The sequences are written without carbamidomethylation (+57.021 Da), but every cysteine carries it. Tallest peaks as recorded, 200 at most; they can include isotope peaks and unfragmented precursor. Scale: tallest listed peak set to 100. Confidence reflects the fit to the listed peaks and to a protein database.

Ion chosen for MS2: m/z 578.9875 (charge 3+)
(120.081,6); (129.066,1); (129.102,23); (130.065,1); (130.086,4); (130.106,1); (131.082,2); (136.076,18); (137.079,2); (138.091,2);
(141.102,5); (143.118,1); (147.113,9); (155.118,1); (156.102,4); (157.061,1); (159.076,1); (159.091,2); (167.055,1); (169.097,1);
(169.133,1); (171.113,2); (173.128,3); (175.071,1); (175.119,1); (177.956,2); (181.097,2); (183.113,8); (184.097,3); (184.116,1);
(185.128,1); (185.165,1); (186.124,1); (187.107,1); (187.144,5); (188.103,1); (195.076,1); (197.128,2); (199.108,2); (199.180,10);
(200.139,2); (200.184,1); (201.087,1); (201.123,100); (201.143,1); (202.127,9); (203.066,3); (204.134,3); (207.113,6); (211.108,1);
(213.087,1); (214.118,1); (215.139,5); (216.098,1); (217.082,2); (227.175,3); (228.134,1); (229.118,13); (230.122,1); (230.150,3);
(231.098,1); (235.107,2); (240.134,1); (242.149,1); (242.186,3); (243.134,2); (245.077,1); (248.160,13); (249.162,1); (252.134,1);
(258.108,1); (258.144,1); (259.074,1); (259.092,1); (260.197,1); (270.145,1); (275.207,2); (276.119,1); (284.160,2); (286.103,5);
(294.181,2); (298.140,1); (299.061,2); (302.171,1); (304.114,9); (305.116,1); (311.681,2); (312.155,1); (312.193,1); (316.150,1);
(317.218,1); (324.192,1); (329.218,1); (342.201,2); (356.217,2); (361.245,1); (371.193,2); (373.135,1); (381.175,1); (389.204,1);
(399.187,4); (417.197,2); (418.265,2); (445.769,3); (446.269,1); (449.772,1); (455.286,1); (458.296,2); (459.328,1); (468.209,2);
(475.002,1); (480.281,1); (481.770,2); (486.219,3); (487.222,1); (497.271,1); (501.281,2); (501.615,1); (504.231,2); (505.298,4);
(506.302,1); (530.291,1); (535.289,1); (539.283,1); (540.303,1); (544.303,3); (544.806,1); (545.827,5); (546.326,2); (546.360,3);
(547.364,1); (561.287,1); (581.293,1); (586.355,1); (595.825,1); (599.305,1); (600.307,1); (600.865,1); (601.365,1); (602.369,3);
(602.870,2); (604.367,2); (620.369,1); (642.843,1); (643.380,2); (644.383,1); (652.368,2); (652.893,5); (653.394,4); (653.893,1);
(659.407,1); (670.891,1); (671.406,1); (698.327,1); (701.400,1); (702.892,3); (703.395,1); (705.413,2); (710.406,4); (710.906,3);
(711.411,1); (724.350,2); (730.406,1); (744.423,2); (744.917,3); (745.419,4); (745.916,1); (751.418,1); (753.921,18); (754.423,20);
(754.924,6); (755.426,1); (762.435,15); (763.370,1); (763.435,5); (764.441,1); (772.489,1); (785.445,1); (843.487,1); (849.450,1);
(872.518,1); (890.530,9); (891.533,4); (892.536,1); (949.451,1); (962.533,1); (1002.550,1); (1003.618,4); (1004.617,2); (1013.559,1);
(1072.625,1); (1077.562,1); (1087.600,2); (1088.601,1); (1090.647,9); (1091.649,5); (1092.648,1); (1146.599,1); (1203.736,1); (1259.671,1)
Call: DLSDTISLKGTVSGITK
Conf.: 99%
Formula: C74H131N19O28
Theoretical neutral mass: 1733.9411 Da
Mass error: -0.2 ppm
Observed mass: 1733.941 Da
Matched peaks: 129.102 -> y1-H2O; 130.086 -> y1-NH3; 130.106 -> y1-H2O isotope; 131.082 -> internal GT-CO; 143.118 -> internal GI-CO; 147.113 -> y1; 159.076 -> internal GT; 169.097 -> internal VS-H2O; 171.113 -> internal GI; 175.071 -> internal SD-CO; 186.124 -> internal KG; 187.107 -> internal VS; 187.144 -> internal TI-CO; 197.128 -> internal TI-H2O; 201.123 -> a2; 202.127 -> a2 isotope; 203.066 -> internal SD; 211.108 -> b2-H2O; 215.139 -> internal TI; 217.082 -> internal DT; 229.118 -> b2; 230.122 -> b2 isotope; 230.150 -> y2-H2O; 240.134 -> internal GTV-H2O; 242.186 -> internal LK; 248.160 -> y2; 249.162 -> y2 isotope; 258.144 -> internal GTV; 284.160 -> internal TIS-H2O; 286.103 -> internal SDT-H2O; 298.140 -> b3-H2O; 302.171 -> internal TIS; 304.114 -> internal SDT; 305.116 -> internal SDT isotope; 316.150 -> b3; 329.218 -> internal SLK; 361.245 -> y3; 417.197 -> internal LSDT; 418.265 -> y4; 445.769 -> y9^2; 446.269 -> y9^2 isotope; 505.298 -> y5; 506.302 -> y5 isotope; 545.827 -> y11^2; 546.326 -> y11^2 isotope; 586.355 -> y6-H2O; 602.369 -> y12^2; 602.870 -> y12^2 isotope; 604.367 -> y6; 652.893 -> y13^2; 653.394 -> y13^2 isotope; 653.893 -> y13^2 2nd isotope; 701.400 -> y14-H2O^2; 705.413 -> y7; 710.406 -> y14^2; 710.906 -> y14^2 isotope; 711.411 -> y14^2 2nd isotope; 744.423 -> y8-H2O; 744.917 -> y15-H2O^2; 745.419 -> y15-H2O^2 isotope; 745.916 -> y15-H2O^2 2nd isotope; 753.921 -> y15^2; 754.423 -> y15^2 isotope; 754.924 -> y15^2 2nd isotope; 755.426 -> y15^2 3rd isotope; 762.435 -> y8; 763.435 -> y8 isotope; 764.441 -> y8 2nd isotope; 872.518 -> y9-H2O; 890.530 -> y9; 891.533 -> y9 isotope; 892.536 -> y9 2nd isotope; 1003.618 -> y10; 1004.617 -> y10 isotope; 1090.647 -> y11; 1091.649 -> y11 isotope; 1092.648 -> y11 2nd isotope; 1203.736 -> y12

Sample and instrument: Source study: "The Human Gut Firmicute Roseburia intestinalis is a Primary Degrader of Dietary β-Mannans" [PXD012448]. Organism of origin: Roseburia intestinalis L1-82. Mid-exponential cultures; bead-beating lysis, TCA precipitation, SDS-PAGE cut into five slices, in-gel tryptic digestion, C18 ZipTip desalting; nanoLC-MS/MS on Q Exactive; MaxQuant label-free quantification. Sample details: strain: L1-82; genome: PRJNA30005; medium: YCFA with 0.5% glucose; time: mid-exponential phase. Cleavage enzyme: trypsin. Instrument: Q Exactive (fragmentation by HCD).